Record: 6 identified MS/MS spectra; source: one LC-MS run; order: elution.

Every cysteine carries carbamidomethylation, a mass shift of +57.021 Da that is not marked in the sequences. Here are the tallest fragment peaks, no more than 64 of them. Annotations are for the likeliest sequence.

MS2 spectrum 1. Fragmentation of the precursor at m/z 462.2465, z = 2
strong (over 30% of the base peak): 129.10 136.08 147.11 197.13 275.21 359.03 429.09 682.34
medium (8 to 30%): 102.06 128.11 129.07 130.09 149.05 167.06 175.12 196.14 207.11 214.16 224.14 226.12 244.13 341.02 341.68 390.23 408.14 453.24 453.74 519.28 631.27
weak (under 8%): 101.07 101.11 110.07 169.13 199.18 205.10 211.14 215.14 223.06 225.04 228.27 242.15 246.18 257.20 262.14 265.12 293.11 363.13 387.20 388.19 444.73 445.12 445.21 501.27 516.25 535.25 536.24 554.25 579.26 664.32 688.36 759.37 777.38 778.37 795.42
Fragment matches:
147.11: y1
275.21: y2
390.23: y3
519.28: y4
682.34: y5
341.68: y5^2+
795.42: y6
242.15: b2
777.38: b6
129.10: y1-H2O
130.09: y1-NH3
257.20: y2-H2O
501.27: y4-H2O
224.14: b2-H2O
387.20: b3-H2O
388.19: b3-NH3
516.25: b4-H2O
631.27: b5-H2O
759.37: b6-H2O
101.07: a1
214.16: a2
453.24: precursor-H2O^2+
453.74: precursor-NH3^2+
244.13: int DK
265.12: int YE-CO
293.11: int YE
408.14: int YED
101.11: imm K
102.06: imm E
136.08: imm Y
ID: QIYEDKK (confidence 99%)
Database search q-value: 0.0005
Residues whose order the peaks leave open: none

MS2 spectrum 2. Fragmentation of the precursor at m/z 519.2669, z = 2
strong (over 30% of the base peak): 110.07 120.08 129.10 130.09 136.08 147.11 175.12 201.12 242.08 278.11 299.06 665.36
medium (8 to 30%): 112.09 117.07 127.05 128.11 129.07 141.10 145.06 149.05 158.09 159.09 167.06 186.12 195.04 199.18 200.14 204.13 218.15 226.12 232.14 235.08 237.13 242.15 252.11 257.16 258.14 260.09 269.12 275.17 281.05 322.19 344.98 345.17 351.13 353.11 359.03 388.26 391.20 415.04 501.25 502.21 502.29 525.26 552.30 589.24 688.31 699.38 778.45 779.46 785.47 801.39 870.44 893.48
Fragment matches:
147.11: y1
275.17: y2
388.26: y3
502.29: y4
665.36: y5
778.45: y6
893.48: y7
145.06: b2
260.09: b3
129.10: y1-H2O
130.09: y1-NH3
257.16: y2-H2O
258.14: y2-NH3
127.05: b2-H2O
242.08: b3-H2O
117.07: a2
136.08: imm Y
ID: GSDIYNIQK (confidence 99%)
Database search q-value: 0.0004
Residues whose order the peaks leave open: G1-S2

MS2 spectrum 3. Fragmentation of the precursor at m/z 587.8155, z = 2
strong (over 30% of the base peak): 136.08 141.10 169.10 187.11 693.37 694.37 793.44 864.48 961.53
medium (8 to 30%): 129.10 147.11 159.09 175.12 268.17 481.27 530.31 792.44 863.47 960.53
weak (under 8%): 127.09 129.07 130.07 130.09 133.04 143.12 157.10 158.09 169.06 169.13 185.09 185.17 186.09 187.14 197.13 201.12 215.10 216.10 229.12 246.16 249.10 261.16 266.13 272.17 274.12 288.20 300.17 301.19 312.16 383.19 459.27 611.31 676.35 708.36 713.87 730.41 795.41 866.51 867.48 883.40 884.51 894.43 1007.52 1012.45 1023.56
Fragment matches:
175.12: y1
246.16: y2
459.27: y4
530.31: y5
693.37: y6
792.44: y7
863.47: y8
960.53: y9
215.10: b2
312.16: b3
383.19: b4
158.09: y1-NH3
187.11: a2
268.17: int VPA
136.08: imm Y
ID: DVPAVYANVAR (confidence 99%)
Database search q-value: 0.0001
Residues whose order the peaks leave open: D1-V2, N8-V9

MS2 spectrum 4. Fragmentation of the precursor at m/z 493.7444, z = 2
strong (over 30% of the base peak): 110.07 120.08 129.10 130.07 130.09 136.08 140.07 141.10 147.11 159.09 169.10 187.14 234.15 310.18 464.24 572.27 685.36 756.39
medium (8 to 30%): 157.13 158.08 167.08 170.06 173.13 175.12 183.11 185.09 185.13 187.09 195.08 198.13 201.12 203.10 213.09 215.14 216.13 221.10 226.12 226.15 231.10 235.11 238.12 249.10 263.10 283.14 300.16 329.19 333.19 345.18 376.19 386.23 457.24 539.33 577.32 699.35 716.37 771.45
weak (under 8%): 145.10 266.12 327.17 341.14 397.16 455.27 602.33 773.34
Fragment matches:
147.11: y1
310.18: y2
457.24: y3
572.27: y4
685.36: y5
756.39: y6
231.10: b2
129.10: y1-H2O
130.09: y1-NH3
213.09: b2-H2O
203.10: a2
300.16: int ALD
376.19: int LDF
120.08: imm F
136.08: imm Y
ID: ETALDFYK (confidence 99%)
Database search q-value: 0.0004
Residues whose order the peaks leave open: E1-T2

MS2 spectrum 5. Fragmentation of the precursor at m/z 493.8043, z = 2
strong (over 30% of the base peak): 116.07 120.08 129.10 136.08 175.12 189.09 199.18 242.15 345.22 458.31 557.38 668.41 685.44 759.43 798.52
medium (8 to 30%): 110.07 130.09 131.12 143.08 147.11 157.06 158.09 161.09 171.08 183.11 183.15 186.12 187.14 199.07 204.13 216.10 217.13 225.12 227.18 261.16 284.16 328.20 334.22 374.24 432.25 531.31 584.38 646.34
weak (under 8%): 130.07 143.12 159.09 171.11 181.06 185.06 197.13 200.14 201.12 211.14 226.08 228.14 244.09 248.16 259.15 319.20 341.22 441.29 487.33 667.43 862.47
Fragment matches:
175.12: y1
458.31: y4
557.38: y5
685.44: y6
798.52: y7
189.09: b2
158.09: y1-NH3
328.20: y3-NH3
441.29: y4-NH3
668.41: y6-NH3
171.08: b2-H2O
284.16: b3-H2O
161.09: a2
143.12: int IG-CO
171.11: int IG
200.14: int QV-CO
228.14: int QV
242.15: int LQ
341.22: int LQV
ID: STLQVIGLR (confidence 99%)
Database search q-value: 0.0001
Residues whose order the peaks leave open: S1-T2, I6-L8
Likely interfering peptide: LLLDVSPTK (2+, m/z 493.30): y1 147.11, b2 227.18, y2 248.16, y4 432.25, y5 531.31, y6 646.34, y7 759.43

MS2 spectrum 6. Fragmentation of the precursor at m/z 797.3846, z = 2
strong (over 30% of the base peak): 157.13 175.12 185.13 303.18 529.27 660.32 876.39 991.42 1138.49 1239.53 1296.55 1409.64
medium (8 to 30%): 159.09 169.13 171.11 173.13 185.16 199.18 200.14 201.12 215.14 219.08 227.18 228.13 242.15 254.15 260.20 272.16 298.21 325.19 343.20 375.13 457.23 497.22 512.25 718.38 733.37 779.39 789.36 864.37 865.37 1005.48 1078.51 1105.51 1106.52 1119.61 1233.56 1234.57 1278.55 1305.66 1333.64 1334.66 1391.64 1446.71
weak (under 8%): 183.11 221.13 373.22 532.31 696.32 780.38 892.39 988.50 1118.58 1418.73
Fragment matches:
175.12: y1
303.18: y2
529.27: y4
660.32: y5
789.36: y6
876.39: y7
991.42: y8
1138.49: y9
1239.53: y10
1296.55: y11
1409.64: y12
185.13: b2
298.21: b3
718.38: b7
512.25: y4-NH3
1278.55: y11-H2O
1391.64: y12-H2O
696.32: y12-H2O^2+
157.13: a2
171.11: int LG
199.18: int IL-CO
227.18: int IL
254.15: int LGT-H2O
272.16: int LGT
ID: AILGTFDSEMPEQR (confidence 99%)
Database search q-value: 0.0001
Residues whose order the peaks leave open: A1-I2, P11-E12

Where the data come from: Sample from Bombyx mori. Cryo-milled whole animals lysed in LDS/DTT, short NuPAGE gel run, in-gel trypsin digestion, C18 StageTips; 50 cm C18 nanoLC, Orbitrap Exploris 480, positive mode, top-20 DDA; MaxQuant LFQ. Experimental condition: material: whole animal; time: egg, freshly laid (white); stage: egg. The sample was digested using trypsin. Acquisition: HCD on Orbitrap Exploris 480.